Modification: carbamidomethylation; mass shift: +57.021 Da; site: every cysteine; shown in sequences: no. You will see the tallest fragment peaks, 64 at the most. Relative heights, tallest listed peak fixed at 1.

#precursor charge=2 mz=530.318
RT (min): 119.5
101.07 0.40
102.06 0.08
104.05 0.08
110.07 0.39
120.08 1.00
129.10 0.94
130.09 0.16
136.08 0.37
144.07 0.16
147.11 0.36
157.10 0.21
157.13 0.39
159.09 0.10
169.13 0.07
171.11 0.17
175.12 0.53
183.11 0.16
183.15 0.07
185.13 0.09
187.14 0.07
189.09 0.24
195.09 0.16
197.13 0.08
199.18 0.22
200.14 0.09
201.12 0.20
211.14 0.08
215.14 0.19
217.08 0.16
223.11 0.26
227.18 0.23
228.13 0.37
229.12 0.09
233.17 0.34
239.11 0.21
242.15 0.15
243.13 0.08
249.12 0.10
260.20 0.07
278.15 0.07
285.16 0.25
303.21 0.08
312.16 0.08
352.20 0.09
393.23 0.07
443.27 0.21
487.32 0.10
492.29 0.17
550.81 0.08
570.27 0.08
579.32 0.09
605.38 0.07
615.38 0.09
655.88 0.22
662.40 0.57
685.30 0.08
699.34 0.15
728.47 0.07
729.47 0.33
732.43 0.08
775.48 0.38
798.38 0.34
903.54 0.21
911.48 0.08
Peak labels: 101.07 imm(Q) | 120.08 imm(F) | 129.10 a2 | 157.10 b2 | 175.12 y1 | 285.16 b3 | 393.23 y3 | 492.29 y4 | 605.38 y5 | 662.40 y6 | 775.48 y7 | 903.54 y8
Hits:
1) GVQLGLVAFR, almost certain
Mods: none; Elemental formula: C49H82N14O12; Monoisotopic mass: 1058.6237 Da; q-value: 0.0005; Species: Homo sapiens; Observed mass: 1058.621 Da

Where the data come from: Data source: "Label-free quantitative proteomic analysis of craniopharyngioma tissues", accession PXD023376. organism=Homo sapiens. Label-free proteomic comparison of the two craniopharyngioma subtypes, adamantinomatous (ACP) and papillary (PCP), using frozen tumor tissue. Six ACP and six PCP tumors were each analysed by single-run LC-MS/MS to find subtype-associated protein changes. Sample details: material: tumor tissue; clinical group: papillary craniopharyngioma. Peptides were produced with trypsin as the protease. Instrument: Q Exactive Plus; fragmentation: HCD.